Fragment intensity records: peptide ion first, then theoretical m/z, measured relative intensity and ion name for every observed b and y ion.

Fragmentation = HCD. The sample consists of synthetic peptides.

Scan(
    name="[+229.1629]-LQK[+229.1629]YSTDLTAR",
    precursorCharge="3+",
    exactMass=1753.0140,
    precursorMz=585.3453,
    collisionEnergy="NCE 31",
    mz=[175.119,246.156,343.254,414.789,460.288,471.313,496.321,539.837,590.361,642.361,647.874,676.362,704.416,706.391,754.940,790.458,926.458],
    relInt=[230,20,100,80,490,30,80,60,60,70,999,20,160,170,230,150,30],
    label=["y(1)","y(2)","b(1)","b(3)²⁺","y(4)","b(2)","b(4)²⁺","b(5)²⁺","b(6)²⁺","y(9)²⁺","b(7)²⁺","y(6)","b(8)²⁺","y(10)²⁺","b(9)²⁺","b(10)²⁺","y(8)"]
)

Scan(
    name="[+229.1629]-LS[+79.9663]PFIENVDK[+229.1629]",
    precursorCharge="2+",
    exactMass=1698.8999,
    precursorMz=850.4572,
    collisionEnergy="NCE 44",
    mz=[343.254,376.276,491.303,510.253,590.371,704.414,754.374,833.457,946.541,1093.609,1190.662],
    relInt=[470,999,260,30,90,140,20,130,60,30,70],
    label=["b(1)","y(1)","y(2)","b(2)","y(3)","y(4)","b(4)","y(5)","y(6)","y(7)","y(8)"]
)

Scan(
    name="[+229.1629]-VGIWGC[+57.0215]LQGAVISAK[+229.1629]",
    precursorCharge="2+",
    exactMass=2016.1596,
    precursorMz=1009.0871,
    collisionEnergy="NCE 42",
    mz=[329.239,376.276,386.260,447.313,499.344,534.345,647.429,685.423,742.445,746.497,817.534,902.476,1002.615,1015.560,1143.618,1200.640,1271.677,1332.751,1370.745,1518.830],
    relInt=[390,430,999,270,609,410,260,190,160,100,60,240,50,70,80,80,90,30,50,10],
    label=["b(1)","y(1)","b(2)","y(2)","b(3)","y(3)","y(4)","b(4)","b(5)","y(5)","y(6)","b(6)","y(8)","b(7)","b(8)","b(9)","b(10)","y(11)","b(11)","y(12)"]
)

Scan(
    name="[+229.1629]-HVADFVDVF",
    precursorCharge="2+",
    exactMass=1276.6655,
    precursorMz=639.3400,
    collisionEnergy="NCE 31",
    mz=[166.086,265.155,326.684,367.229,400.219,449.753,466.298,507.266,537.335,652.362,799.430,898.498,1013.525,1112.594],
    relInt=[60,70,140,40,260,100,40,999,70,170,160,70,270,10],
    label=["y(1)","y(2)","b(4)²⁺","b(1)","b(5)²⁺","b(6)²⁺","b(2)","b(7)²⁺","b(3)","b(4)","b(5)","b(6)","b(7)","b(8)"]
)

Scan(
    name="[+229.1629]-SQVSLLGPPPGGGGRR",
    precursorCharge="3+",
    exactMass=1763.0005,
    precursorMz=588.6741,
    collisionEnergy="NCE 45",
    mz=[175.119,317.202,328.683,331.220,377.209,388.242,425.736,445.263,454.246,502.284,544.329,559.306,631.361,656.359,744.445,753.411,850.464,857.529,907.486,914.551,1020.570],
    relInt=[470,140,250,40,210,10,30,509,60,30,430,60,999,260,599,210,30,180,40,270,20],
    label=["y(1)","b(1)","y(7)²⁺","y(2)","y(8)²⁺","y(3)","y(9)²⁺","y(4)","y(10)²⁺","y(5)","b(3)","y(6)","b(4)","y(7)","b(5)","y(8)","y(9)","b(6)","y(10)","b(7)","y(11)"]
)

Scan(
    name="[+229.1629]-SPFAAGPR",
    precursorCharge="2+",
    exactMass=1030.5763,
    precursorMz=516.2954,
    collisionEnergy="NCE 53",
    mz=[175.119,272.172,317.202,329.193,400.230,414.255,471.267,561.323,618.336,632.361,703.398,715.389,760.419],
    relInt=[549,190,999,130,100,50,100,440,60,260,50,80,20],
    label=["y(1)","y(2)","b(1)","y(3)","y(4)","b(2)","y(5)","b(3)","y(6)","b(4)","b(5)","y(7)","b(6)"]
)

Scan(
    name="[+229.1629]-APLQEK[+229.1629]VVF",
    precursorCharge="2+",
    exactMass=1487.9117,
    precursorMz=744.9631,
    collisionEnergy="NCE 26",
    mz=[301.207,398.260,511.344,563.355,594.863,612.889,639.403,662.424,721.481,768.445,850.524,978.582,1091.666,1188.719],
    relInt=[609,10,40,140,140,519,40,999,110,70,50,40,10,519],
    label=["b(1)","b(2)","b(3)","b(6)²⁺","y(8)²⁺","b(7)²⁺","b(4)","b(8)²⁺","y(4)","b(5)","y(5)","y(6)","y(7)","y(8)"]
)

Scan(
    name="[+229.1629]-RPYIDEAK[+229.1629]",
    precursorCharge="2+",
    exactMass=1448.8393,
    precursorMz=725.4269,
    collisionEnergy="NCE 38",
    mz=[376.276,386.271,437.753,447.313,502.274,532.795,576.355,646.387,691.382,759.471,804.466,874.498,967.530,1003.541,1064.583,1074.578],
    relInt=[340,999,50,400,30,30,789,80,200,40,110,739,50,150,769,50],
    label=["y(1)","b(1)","b(5)²⁺","y(2)","b(6)²⁺","y(7)²⁺","y(3)","b(3)","y(4)","b(4)","y(5)","b(5)","y(6)","b(6)","y(7)","b(7)"]
)